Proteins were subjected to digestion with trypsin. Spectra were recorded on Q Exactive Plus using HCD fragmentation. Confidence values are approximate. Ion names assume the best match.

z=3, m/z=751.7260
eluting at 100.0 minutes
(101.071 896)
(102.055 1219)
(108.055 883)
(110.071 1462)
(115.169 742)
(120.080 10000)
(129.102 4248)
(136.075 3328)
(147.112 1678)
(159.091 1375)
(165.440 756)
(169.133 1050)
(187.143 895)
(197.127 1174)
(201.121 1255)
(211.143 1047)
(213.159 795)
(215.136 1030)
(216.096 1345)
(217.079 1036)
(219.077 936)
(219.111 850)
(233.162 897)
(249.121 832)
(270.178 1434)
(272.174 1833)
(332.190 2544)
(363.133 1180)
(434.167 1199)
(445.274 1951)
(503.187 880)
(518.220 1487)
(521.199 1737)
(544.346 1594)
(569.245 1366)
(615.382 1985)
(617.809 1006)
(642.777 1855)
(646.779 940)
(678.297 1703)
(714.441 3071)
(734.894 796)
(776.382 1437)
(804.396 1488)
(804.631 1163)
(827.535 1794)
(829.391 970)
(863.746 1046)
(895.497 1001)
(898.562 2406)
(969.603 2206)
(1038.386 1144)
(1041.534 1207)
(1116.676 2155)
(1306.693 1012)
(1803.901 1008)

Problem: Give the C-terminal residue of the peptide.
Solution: K = lysine.

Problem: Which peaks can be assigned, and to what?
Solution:
m/z 147.11: y1
m/z 332.19: y3
m/z 445.27: y4
m/z 544.35: y5
m/z 615.38: y6
m/z 714.44: y7
m/z 827.54: y8
m/z 898.56: y9
m/z 969.60: y10
m/z 1116.68: y11
m/z 216.10: b2
m/z 363.13: b3
m/z 434.17: b4
m/z 521.20: b5
m/z 129.10: y1-H2O
m/z 201.12: y2-NH3
m/z 503.19: b5-H2O
m/z 213.16: int LV
m/z 217.08: int TD
m/z 219.08: int M[Oxidation]A
m/z 219.11: int FA
m/z 249.12: int FT
m/z 270.18: int VAV
m/z 518.22: int PGFTD
m/z 101.07: Q immonium
m/z 120.08: F immonium

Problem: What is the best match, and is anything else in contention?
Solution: SQM[Oxidation]ASPGFTDVFAALVAVINAK 99%

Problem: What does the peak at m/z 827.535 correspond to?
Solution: The ion at m/z 827.535 is y8, corresponding to the last 8 residues (LVAVINAK), charge 1+.

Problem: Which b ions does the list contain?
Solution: b2, b3, b4 and b5.

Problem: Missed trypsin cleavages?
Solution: No.

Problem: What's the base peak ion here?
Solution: At m/z 120.080: F immonium, corresponding to the immonium ion of phenylalanine.